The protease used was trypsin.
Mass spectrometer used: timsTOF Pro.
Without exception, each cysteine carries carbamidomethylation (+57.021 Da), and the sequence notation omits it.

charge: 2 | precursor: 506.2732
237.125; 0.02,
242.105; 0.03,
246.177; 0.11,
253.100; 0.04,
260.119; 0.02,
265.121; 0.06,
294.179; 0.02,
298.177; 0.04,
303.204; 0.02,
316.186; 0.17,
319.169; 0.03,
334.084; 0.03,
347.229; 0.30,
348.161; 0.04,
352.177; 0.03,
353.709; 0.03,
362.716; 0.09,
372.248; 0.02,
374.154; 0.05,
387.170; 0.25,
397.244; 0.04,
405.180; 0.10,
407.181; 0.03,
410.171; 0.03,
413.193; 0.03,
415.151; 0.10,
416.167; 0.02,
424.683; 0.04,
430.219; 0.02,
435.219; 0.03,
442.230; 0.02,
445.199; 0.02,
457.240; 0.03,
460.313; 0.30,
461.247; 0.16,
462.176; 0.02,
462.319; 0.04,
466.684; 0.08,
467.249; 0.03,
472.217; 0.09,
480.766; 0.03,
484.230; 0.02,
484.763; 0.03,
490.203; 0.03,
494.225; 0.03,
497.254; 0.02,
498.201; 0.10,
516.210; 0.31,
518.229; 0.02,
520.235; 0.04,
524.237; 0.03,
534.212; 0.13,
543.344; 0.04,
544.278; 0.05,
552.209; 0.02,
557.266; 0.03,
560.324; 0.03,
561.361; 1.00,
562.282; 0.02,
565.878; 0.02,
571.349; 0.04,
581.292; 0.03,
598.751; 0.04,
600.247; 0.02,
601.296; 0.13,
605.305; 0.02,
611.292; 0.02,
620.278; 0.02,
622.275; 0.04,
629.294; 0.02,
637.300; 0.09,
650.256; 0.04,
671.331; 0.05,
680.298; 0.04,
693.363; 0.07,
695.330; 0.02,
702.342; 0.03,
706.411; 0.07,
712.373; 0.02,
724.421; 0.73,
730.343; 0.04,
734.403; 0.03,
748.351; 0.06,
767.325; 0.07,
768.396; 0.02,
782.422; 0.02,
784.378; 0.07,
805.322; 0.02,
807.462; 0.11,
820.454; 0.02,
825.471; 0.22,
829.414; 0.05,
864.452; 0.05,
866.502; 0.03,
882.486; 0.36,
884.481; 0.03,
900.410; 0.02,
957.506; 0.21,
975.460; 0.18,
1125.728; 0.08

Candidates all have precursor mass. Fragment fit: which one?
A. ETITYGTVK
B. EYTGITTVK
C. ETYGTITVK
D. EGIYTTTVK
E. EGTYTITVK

Answer: E
Matching the b and y ions to the spectrum gives 3 for A, 4 for B, 5 for C, 4 for D and 7 for E.

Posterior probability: 99%
What each peak is:
int TIT-H2O 298.177
int TIT 316.186
y3+ 347.229
y6-H2O++ 353.709
y6++ 362.716
y4+ 460.313
y5+ 561.361
y6-H2O+ 706.411
y6+ 724.421
b7-H2O+ 748.351
y7-H2O+ 807.462
y7+ 825.471
y8+ 882.486